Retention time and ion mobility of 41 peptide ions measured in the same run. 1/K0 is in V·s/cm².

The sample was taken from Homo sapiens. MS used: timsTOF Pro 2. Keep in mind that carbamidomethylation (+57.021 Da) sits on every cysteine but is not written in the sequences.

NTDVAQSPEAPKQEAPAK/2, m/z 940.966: 9.4 min, 1/K0 1.097
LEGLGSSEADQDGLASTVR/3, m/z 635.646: 28.9 min, 1/K0 0.895
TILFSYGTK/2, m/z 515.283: 31.9 min, 1/K0 0.836
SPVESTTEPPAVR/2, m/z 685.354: 14.8 min, 1/K0 0.919
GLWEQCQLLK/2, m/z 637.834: 38.4 min, 1/K0 0.934
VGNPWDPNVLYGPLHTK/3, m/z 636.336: 46.2 min, 1/K0 0.913
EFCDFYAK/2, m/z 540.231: 23.8 min, 1/K0 0.869
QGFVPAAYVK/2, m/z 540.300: 29.2 min, 1/K0 0.892
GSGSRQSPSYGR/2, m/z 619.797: 5.7 min, 1/K0 0.892
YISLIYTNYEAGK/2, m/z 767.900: 39.8 min, 1/K0 1.012
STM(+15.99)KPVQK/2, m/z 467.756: 2.6 min, 1/K0 0.796
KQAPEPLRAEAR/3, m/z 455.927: 8.0 min, 1/K0 0.794
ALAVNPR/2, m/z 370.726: 11.1 min, 1/K0 0.748
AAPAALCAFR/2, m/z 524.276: 27.2 min, 1/K0 0.842
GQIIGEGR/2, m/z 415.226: 10.2 min, 1/K0 0.757
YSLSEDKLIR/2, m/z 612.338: 22.5 min, 1/K0 0.930
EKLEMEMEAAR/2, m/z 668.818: 18.1 min, 1/K0 0.953
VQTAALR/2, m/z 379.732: 9.0 min, 1/K0 0.733
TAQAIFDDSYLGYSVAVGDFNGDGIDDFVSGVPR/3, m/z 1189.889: 61.1 min, 1/K0 1.116
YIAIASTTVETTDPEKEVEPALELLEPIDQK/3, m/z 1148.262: 59.7 min, 1/K0 1.121
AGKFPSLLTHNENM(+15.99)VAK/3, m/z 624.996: 22.5 min, 1/K0 0.898
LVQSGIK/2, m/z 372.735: 9.1 min, 1/K0 0.718
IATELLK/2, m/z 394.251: 21.6 min, 1/K0 0.750
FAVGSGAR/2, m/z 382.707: 10.7 min, 1/K0 0.738
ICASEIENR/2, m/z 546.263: 12.4 min, 1/K0 0.853
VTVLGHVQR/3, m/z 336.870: 12.8 min, 1/K0 0.732
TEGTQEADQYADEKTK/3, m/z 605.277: 8.3 min, 1/K0 0.853
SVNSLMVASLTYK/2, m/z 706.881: 42.2 min, 1/K0 1.027
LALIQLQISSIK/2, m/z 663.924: 53.8 min, 1/K0 0.982
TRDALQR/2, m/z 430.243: 5.8 min, 1/K0 0.772
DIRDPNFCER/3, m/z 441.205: 15.6 min, 1/K0 0.733
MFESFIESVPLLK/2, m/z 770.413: 60.8 min, 1/K0 1.016
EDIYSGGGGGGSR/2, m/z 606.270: 8.6 min, 1/K0 0.870
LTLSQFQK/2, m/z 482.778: 24.6 min, 1/K0 0.817
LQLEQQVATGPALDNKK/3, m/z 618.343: 24.3 min, 1/K0 0.892
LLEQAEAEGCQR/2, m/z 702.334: 12.9 min, 1/K0 0.946
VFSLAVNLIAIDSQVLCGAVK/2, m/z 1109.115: 63.0 min, 1/K0 1.293
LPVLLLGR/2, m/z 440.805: 46.8 min, 1/K0 0.797
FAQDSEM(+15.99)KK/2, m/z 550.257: 9.3 min, 1/K0 0.877
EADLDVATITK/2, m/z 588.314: 26.4 min, 1/K0 0.882
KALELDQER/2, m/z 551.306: 10.7 min, 1/K0 0.867